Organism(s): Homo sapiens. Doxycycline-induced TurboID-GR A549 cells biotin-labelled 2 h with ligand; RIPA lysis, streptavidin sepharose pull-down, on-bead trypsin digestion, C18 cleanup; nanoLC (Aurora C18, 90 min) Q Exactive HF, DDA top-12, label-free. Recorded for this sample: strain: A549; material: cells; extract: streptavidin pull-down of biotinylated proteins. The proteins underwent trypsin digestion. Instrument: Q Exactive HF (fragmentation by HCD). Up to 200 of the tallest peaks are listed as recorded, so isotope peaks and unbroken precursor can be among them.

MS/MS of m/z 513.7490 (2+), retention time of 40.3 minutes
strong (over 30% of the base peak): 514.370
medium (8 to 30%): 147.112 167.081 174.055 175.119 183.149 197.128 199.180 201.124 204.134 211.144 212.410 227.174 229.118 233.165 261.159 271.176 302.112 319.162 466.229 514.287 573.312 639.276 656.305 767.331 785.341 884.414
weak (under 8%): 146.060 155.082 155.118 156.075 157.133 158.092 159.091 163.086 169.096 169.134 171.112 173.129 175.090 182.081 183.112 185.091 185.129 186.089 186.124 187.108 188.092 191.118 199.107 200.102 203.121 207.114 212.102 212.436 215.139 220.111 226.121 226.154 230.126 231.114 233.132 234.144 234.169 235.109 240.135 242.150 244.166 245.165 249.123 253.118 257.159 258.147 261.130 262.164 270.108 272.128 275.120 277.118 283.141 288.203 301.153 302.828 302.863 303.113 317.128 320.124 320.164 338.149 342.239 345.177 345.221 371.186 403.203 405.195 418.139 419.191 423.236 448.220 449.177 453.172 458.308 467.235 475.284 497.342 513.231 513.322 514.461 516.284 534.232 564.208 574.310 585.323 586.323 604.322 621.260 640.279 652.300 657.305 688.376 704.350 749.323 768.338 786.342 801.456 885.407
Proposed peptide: AAVEW[+3.9949]FDGK 90%
Molecular formula: C47H67N11O15; Theoretical neutral mass: 1025.4818 Da; Error: +1.6 ppm; Matched intensity: 25%; Protein's organism: Homo sapiens; Order taken from the database: none
Ion assignments: y(1)+ 147.112, immonium W 159.091, y(2)-H2O+ 186.124, y(2)-NH3+ 187.108, y(2)+ 204.134, b(3)+ 242.150, y(3)-H2O+ 301.153, y(3)+ 319.162, int(FDG) 320.124, y(3)+ iso1 320.164, b(4)+ 371.186, int(VEW[+3.9949]) 419.191, y(4)-H2O+ 448.220, y(4)+ 466.229, y(4)+ iso1 467.235, y(5)-NH3+ 639.276, y(5)-NH3+ iso1 640.279, y(5)+ 656.305, y(5)+ iso1 657.305, y(6)-H2O+ 767.331, y(6)-H2O+ iso1 768.338, y(6)+ 785.341, y(6)+ iso1 786.342, y(7)+ 884.414